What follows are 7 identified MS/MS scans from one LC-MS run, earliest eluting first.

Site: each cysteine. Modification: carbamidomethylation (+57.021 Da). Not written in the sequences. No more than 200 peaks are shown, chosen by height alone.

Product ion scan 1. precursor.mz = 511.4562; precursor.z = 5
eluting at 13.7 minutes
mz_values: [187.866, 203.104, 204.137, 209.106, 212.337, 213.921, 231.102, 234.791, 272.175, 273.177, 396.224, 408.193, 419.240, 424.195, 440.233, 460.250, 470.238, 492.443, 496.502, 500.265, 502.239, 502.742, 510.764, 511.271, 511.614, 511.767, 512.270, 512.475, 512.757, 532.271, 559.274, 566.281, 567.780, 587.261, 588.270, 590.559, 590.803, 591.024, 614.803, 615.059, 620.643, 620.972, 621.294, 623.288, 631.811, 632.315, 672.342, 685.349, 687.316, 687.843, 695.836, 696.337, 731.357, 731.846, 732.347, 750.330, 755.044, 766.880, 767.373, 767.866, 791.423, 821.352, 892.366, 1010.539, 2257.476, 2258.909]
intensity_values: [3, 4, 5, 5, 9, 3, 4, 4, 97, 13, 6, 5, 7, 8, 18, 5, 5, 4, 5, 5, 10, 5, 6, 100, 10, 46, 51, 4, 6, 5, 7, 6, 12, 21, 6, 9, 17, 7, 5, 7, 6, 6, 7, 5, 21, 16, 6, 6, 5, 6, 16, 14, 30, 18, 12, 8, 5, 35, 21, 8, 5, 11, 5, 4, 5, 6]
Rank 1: AHSQYYAAQQAGTRPHAGDRDPR (prob. 90%)
Cleavages seen: 6 of 22
Organism: Homo sapiens
Measured neutral mass: 2552.245 Da
Marked peaks: b2 at 209.106; y2 at 272.175; y2 13C at 273.177; b4 at 424.195; y9-NH3++ at 502.239; y9-NH3++ 13C at 502.742; b5 at 587.261; b5 13C at 588.270; b6 at 750.330; b14++ at 767.373

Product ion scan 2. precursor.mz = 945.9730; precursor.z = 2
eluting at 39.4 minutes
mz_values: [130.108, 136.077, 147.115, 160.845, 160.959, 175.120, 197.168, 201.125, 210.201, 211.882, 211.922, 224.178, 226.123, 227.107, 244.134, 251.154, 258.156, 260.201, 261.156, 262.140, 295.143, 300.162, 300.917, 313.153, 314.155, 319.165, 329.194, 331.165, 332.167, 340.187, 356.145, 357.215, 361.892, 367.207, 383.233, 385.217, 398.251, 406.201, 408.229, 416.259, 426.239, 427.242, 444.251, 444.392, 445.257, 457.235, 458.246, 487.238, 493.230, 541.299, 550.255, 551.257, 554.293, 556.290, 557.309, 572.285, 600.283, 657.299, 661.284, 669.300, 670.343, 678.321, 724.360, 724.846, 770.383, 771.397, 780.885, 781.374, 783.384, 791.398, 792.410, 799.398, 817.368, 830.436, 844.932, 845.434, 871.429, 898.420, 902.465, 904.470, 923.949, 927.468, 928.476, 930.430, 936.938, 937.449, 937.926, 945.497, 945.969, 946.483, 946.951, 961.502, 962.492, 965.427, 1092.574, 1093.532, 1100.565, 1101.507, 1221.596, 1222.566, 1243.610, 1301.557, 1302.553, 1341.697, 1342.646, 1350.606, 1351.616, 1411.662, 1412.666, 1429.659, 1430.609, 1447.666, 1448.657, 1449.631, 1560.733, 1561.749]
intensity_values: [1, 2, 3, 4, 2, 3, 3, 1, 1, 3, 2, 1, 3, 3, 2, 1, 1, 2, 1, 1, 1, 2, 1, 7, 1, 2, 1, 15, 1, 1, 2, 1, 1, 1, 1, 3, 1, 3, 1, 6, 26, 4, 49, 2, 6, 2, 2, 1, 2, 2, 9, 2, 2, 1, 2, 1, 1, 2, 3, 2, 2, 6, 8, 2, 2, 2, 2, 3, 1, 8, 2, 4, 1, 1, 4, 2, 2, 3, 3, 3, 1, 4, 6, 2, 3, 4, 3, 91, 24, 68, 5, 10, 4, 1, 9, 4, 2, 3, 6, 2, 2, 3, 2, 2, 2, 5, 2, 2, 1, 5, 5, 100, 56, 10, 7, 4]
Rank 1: SDKLPEEMGLLQGSSGDK (prob. 99%)
Cleavages seen: 17 of 17
Organism: Homo sapiens
Measured neutral mass: 1889.931 Da
Marked peaks: y1 at 147.115; y2-H2O at 244.134; y2 at 262.140; b3-H2O at 313.153; b3-H2O 13C at 314.155; y3 at 319.165; b3 at 331.165; b3 13C at 332.167; int. LPE at 340.187; int. PEE at 356.145; int. DKL at 357.215; y4 at 406.201; b4-H2O at 426.239; b4-H2O 13C at 427.242; b4 at 444.251; b4 13C at 445.257; y5 at 493.230; b5 at 541.299; y6 at 550.255; y6 13C at 551.257; int. PEEMGL at 657.299; y7-NH3 at 661.284; b6 at 670.343; y7 at 678.321; y14++ at 724.360; a7 at 771.397; y15++ at 780.885; b7-H2O at 781.374; y8 at 791.398; b7 at 799.398; y16++ at 844.932; y16++ 13C at 845.434; y17++ at 902.465; y9 at 904.470; b8 at 930.430; precursor-H2O++ at 936.938; precursor++ at 945.969; y10 at 961.502; y12 at 1221.596; b12 at 1341.697; y13 at 1350.606; y13 13C at 1351.616; y14-H2O at 1429.659; y14 at 1447.666; y15 at 1560.733; y15 13C at 1561.749

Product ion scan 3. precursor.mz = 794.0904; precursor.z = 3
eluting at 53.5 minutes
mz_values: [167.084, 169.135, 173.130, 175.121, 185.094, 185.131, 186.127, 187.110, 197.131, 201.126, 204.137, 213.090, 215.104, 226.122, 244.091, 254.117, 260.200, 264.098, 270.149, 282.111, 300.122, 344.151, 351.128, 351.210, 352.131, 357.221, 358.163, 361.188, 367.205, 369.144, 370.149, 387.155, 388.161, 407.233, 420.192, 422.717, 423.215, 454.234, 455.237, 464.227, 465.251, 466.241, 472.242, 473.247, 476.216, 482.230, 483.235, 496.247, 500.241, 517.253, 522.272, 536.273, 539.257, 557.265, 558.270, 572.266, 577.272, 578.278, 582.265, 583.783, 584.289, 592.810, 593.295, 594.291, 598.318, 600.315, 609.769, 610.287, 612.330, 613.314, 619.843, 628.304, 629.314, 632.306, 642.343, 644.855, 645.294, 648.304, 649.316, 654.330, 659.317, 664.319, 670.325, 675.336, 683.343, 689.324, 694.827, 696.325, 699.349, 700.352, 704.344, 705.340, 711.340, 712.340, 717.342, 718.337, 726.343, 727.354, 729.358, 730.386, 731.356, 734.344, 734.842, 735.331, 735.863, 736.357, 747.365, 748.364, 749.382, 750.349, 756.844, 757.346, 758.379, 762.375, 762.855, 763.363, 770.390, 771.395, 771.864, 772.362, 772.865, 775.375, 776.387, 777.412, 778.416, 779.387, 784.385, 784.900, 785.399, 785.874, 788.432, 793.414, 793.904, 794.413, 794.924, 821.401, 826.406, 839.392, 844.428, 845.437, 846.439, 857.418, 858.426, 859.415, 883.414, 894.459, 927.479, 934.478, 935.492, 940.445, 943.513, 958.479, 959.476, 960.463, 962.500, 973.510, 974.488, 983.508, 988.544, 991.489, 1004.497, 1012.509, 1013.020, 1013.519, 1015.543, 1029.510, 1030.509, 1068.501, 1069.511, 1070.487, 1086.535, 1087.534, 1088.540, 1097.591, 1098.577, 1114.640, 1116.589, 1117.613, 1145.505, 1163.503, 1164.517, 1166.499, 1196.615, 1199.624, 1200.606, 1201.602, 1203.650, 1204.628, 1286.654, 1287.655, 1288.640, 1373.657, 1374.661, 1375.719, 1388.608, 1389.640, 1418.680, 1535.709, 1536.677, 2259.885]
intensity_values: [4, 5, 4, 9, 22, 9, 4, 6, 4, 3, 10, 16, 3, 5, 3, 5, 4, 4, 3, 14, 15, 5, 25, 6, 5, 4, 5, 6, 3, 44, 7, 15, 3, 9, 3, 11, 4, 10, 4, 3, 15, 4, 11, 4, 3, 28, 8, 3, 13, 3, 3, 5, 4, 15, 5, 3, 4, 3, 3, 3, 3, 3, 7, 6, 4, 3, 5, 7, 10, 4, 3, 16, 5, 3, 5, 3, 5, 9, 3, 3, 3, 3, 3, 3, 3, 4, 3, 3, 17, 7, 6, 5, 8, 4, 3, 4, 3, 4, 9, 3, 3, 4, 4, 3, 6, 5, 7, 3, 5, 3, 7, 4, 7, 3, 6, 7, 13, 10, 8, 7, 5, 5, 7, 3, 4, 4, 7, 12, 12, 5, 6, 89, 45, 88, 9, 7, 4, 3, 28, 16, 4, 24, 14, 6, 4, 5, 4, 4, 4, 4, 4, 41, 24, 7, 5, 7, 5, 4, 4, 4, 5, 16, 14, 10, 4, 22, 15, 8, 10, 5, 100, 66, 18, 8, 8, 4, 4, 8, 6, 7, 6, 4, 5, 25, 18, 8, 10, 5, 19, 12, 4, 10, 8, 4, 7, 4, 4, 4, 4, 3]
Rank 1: ALATPGHTQGHLVYLLDGEPYK (prob. 90%)
Cleavages seen: 11 of 21
Organism: Homo sapiens
Measured neutral mass: 2379.249 Da
Marked peaks: b2 at 185.131; b4 at 357.221; y3 at 407.233; y4 at 536.273; b12++ at 592.810; y5 at 593.295; b13++ at 642.343; b8 at 749.382; y7 at 821.401; b17++ at 894.459; b10 at 934.478; y16++ at 935.492; y18++ at 1012.509; y20++ at 1098.577; y10 at 1196.615

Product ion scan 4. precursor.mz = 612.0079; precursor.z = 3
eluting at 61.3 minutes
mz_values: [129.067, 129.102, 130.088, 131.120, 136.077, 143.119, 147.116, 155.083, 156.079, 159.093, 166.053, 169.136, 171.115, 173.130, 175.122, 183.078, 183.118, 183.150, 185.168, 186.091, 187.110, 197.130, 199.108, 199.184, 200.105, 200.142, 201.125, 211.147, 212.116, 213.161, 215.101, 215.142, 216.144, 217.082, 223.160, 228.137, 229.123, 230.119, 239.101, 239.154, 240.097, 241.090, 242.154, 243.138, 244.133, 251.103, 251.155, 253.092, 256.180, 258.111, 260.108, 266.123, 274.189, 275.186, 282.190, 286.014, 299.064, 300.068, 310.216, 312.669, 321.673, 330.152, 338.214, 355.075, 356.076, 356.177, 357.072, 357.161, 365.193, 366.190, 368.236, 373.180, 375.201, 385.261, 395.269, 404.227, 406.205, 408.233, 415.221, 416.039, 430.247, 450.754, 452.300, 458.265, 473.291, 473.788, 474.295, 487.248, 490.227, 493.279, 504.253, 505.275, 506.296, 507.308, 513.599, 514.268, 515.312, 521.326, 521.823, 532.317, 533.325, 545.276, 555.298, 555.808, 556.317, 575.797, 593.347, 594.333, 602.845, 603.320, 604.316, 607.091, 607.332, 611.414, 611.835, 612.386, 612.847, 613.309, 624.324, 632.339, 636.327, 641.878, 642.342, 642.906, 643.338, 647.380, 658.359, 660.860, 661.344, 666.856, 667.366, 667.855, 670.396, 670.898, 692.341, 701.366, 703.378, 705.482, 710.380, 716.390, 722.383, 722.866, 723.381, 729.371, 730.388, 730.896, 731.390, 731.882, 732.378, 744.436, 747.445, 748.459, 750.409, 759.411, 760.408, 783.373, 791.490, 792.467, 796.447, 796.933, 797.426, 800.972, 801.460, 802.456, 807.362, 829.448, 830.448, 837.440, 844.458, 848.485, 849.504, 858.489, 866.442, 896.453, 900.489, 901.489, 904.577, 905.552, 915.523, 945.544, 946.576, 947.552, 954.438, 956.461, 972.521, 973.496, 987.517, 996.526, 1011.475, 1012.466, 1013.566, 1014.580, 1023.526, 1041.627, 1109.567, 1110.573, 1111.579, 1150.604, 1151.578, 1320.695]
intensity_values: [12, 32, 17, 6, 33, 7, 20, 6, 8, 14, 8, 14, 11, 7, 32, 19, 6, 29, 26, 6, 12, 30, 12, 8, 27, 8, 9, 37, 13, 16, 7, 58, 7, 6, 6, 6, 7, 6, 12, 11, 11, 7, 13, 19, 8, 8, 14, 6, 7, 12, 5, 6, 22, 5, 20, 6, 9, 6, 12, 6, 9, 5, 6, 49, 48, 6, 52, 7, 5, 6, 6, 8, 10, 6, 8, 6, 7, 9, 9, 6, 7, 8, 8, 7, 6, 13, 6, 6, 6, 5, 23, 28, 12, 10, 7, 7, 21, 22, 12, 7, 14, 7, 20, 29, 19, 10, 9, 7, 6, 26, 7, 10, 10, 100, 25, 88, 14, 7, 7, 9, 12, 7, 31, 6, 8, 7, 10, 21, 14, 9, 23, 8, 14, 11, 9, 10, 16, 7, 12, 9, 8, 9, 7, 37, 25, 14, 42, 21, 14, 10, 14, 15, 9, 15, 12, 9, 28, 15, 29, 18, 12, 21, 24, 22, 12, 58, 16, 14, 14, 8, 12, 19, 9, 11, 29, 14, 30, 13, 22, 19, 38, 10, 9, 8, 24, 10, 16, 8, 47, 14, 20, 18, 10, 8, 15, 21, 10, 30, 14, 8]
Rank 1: EILQQLHQQLVEAER (prob. 99%)
Cleavages seen: 9 of 14
Organism: Homo sapiens
Measured neutral mass: 1833.002 Da
Marked peaks: y1 at 175.122; a2 at 215.142; a2 13C at 216.144; b2 at 243.138; b3-H2O at 338.214; y3 at 375.201; y4 at 504.253; y9++ at 555.298; b5-H2O at 594.333; y5 at 603.320; b10-H2O++ at 607.332; y11-H2O++ at 666.856; y6 at 716.390; b12++ at 730.388; b12++ 13C at 730.896; y12-NH3++ at 731.390; y13++ at 796.447; y7 at 844.458; y8 at 972.521; b8-NH3 at 973.496; y9 at 1109.567

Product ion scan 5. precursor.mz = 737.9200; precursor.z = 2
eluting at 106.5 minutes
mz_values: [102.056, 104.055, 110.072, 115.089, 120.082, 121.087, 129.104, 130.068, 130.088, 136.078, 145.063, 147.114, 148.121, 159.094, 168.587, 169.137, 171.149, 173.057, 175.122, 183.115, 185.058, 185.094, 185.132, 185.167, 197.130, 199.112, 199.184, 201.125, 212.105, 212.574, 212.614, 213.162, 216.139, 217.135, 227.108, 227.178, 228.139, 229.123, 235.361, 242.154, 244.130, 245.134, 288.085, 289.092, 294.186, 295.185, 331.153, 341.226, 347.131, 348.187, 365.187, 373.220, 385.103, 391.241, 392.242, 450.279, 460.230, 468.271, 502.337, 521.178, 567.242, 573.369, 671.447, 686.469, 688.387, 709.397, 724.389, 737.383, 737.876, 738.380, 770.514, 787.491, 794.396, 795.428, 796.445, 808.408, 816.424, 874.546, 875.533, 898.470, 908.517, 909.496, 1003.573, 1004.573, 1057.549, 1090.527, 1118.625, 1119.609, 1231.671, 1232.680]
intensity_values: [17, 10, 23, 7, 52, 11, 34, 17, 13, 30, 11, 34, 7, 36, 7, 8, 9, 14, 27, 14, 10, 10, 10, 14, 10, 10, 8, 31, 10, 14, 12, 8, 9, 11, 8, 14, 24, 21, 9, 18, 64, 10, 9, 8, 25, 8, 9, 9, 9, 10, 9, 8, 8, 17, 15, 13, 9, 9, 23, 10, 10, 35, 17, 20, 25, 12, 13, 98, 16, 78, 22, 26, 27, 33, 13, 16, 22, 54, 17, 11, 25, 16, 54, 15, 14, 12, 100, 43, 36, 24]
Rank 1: SGVLDESTIATILR (prob. 99%)
Cleavages seen: 10 of 13
Organism: Homo sapiens
Measured neutral mass: 1473.825 Da
Marked peaks: imm. E at 102.056; b2 at 145.063; y1 at 175.122; a3 at 216.139; b3 at 244.130; b3 13C at 245.134; y4 at 502.337; y5 at 573.369; y6 at 686.469; y7 at 787.491; y8 at 874.546; y9 at 1003.573; y9 13C at 1004.573; y10 at 1118.625; y11 at 1231.671; y11 13C at 1232.680

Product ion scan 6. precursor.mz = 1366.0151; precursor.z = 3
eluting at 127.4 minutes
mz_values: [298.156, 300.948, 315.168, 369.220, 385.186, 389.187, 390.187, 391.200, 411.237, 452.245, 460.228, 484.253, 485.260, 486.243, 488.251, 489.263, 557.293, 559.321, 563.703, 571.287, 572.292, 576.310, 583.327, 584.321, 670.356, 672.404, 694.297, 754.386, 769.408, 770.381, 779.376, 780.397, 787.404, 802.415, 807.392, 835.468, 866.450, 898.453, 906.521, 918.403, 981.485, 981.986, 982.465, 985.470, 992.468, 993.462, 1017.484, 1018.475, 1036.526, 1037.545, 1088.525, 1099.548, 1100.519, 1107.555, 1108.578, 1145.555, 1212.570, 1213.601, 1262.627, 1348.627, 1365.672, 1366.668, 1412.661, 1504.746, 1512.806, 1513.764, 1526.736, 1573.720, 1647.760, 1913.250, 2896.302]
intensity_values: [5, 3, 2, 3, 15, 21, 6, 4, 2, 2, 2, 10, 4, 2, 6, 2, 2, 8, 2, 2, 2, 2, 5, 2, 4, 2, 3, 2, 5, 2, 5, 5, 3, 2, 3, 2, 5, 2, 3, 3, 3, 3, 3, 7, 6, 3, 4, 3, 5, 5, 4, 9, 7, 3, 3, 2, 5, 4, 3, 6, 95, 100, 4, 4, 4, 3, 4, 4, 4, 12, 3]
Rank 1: YINFEHNVAGQWNPVFMQPLPEEEIVIRDDQDPR (prob. 90%)
Cleavages seen: 9 of 33
Organism: Homo sapiens
Measured neutral mass: 4095.023 Da
Marked peaks: b3 at 391.200; y9++ at 557.293; y13++ at 807.392; b7 at 918.403; b8 at 1017.484; b9 at 1088.525; b10 at 1145.555; y20++ at 1213.601; y25++ at 1504.746; b13 at 1573.720

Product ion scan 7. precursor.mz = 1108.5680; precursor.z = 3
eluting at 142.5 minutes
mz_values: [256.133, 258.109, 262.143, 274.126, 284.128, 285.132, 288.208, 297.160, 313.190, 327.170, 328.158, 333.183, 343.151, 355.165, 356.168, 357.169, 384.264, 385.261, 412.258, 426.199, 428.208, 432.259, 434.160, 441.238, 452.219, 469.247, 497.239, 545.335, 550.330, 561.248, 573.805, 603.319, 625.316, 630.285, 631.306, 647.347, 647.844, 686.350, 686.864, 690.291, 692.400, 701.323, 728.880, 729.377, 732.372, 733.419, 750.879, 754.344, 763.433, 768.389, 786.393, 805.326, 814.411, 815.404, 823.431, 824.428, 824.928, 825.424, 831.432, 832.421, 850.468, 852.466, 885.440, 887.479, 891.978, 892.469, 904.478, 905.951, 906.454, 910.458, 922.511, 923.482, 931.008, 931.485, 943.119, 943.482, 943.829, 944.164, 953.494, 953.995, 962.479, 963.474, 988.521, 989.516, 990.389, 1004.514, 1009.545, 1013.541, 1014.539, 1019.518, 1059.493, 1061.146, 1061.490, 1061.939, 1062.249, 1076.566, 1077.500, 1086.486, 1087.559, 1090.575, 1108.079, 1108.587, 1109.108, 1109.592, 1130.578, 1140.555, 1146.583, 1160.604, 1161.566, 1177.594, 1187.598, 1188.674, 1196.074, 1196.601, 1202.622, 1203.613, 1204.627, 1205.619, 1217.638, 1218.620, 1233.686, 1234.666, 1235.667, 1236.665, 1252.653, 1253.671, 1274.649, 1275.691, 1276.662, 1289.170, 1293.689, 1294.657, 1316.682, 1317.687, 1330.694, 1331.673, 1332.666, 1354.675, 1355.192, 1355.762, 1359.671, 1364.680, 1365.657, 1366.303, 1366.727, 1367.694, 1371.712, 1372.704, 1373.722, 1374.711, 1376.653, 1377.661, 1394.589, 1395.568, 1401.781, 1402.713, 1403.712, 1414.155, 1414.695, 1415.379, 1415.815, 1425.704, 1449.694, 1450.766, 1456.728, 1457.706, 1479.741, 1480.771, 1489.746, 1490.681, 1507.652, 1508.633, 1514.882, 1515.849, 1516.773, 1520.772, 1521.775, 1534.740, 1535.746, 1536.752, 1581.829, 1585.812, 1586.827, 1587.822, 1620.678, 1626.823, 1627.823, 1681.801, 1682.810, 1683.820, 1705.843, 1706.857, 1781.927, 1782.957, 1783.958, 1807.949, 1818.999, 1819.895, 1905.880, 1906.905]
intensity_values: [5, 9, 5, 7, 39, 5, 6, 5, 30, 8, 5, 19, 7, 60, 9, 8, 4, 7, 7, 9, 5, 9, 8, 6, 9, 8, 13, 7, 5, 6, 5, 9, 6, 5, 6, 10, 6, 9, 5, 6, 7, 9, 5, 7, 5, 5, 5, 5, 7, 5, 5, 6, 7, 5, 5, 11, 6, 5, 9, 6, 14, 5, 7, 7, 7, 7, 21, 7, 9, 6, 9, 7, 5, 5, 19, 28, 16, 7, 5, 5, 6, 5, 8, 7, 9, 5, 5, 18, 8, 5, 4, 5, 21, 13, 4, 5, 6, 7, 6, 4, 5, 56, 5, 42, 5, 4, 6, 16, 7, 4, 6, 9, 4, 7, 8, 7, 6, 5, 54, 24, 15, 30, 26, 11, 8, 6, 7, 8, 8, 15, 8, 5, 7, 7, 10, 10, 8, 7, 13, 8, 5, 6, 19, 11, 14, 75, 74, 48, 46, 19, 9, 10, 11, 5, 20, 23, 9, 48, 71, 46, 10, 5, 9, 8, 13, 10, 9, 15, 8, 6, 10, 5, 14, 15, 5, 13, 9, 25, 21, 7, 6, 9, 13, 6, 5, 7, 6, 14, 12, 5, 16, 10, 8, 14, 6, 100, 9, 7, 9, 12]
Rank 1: AAPGEAPPELLCLVSHFYPSGGLEVEWELR (prob. 90%)
Cleavages seen: 18 of 29
Organism: Homo sapiens
Measured neutral mass: 3322.682 Da
Marked peaks: y2 at 288.208; b4 at 297.160; b5 at 426.199; b6 at 497.239; y4 at 603.319; y12++ at 686.350; y5 at 732.372; y6-NH3 at 814.411; y6 at 831.432; y14-H2O++ at 832.421; y9 at 1130.578; y10 at 1187.598; y20++ at 1196.074; y21++ at 1252.653; y11 at 1274.649; y12-NH3 at 1354.675; y23++ at 1365.657; y12 at 1371.712; y12 13C at 1372.704; y13-H2O at 1516.773; y13 at 1534.740; y13 13C at 1535.746; y13 13C2 at 1536.752; y29++ at 1626.823; y14 at 1681.801; y14 13C at 1682.810; y14 13C2 at 1683.820; y16 at 1905.880
Likely co-fragmented peptide: MTEAQEDGQSTSELIGQFGVGFYSAFLVADK [z=3] - y6 at 692.400; y7 at 763.433; y8 at 850.468; b9 at 990.389; y10 at 1160.604; y12 at 1316.682; y14 at 1520.772

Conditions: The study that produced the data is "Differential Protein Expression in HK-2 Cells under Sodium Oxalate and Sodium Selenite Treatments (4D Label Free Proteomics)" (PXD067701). The sample under study is from Homo sapiens. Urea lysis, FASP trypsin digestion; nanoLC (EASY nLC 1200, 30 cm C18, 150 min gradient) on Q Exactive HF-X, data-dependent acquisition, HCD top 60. Sample conditions: strain: HK-2; material: cells; treatment: sodium oxalate. Protein cleavage by trypsin. Frag. method: HCD.